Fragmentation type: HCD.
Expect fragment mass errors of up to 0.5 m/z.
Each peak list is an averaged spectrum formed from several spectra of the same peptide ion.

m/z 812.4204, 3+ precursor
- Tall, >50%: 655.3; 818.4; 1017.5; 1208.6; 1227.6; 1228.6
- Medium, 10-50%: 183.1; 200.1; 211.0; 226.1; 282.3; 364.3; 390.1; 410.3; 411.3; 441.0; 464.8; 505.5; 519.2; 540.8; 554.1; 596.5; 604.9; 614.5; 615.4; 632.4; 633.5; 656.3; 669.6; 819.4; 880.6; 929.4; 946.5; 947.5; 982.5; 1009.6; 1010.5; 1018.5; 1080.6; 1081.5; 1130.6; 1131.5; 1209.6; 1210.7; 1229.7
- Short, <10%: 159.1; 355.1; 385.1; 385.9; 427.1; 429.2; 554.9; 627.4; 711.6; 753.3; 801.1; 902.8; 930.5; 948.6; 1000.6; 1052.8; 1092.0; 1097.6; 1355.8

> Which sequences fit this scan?
1. IIHYQPQEAQPLAQWIENTR (near certain, 99%)

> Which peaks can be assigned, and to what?
159.1: immonium W; 364.3: b3+; 390.1: y3+; 441.0: b7++; 505.5: b8++; 519.2: y4+; 540.8: b9++; 604.9: b10++; 614.5: y10++; 627.4: a5+; 632.4: y5+; 633.5: y5+ iso1; 655.3: b5+; 656.3: b5+ iso1; 818.4: y6+; 819.4: y6+ iso1; 880.6: b7+; 902.8: b15++; 929.4: y7-NH3+; 946.5: y7+; 947.5: y7+ iso1; 1000.6: y8-NH3+; 1009.6: b8+; 1010.5: b8+ iso1; 1017.5: y8+; 1018.5: y8+ iso1; 1080.6: b9+ or b18++; 1130.6: y9+; 1131.5: y9+ iso1; 1208.6: b10+; 1209.6: b10+ iso1; 1227.6: y10+; 1228.6: y10+ iso1; 1355.8: y11+